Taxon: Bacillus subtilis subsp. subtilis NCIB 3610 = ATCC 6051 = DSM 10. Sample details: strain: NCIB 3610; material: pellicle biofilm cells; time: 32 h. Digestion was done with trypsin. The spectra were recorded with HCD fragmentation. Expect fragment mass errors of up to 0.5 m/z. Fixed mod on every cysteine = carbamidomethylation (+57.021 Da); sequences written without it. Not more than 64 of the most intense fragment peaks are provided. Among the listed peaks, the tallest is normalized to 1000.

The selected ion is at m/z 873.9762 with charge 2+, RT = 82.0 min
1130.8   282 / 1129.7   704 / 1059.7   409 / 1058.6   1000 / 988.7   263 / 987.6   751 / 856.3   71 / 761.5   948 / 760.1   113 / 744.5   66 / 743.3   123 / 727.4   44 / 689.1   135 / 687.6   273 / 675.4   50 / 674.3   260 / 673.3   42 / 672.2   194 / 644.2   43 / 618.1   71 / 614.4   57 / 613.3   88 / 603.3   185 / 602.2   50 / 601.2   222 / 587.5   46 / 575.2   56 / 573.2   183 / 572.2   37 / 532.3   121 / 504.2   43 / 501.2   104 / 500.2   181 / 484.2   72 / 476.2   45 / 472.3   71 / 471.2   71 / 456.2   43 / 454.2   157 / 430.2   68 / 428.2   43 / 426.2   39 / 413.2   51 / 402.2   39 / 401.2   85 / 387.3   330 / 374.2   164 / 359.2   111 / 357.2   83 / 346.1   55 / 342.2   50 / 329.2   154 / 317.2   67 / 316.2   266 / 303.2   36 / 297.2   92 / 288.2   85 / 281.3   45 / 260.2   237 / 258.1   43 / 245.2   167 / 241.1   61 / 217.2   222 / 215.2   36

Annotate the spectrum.
288.2: y2 +LR | 401.2: y3 +L | 532.3: y4 +M | 603.3: y5 +A | 674.3: y6 +A | 761.5: y7 +S | 987.6: y9 +IL | 1058.6: y10 +A | 1129.7: y11 +A | 687.6: y13²⁺ +PF | 260.2: b3 +GMA | 374.2: b4 +N | 471.2: b5 +P | 618.1: b6 +F | 357.2: b4-NH3 | 454.2: b5-NH3 | 601.2: b6-NH3 | 672.2: b7-NH3 | 743.3: b8-NH3 | 856.3: b9-NH3 | 346.1: a4 | 602.2: b6-NH3 isotope | 673.3: b7-NH3 isotope | 675.4: y6 isotope | 988.7: y9 isotope | 1059.7: y10 isotope | 1130.8: y11 isotope

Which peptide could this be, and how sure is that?
GMANPFAAILSAAMLLR
Confidence in the match: 0.99

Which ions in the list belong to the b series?
b3, b4, b5 and b6.

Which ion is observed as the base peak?
The m/z 1058.6 peak is y10, meaning the last 10 residues (AILSAAMLLR), charge 1+.

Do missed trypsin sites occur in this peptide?
Count: 0.

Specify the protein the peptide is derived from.
3-isopropylmalate dehydrogenase (leuB, P05645), residues 291 to 307.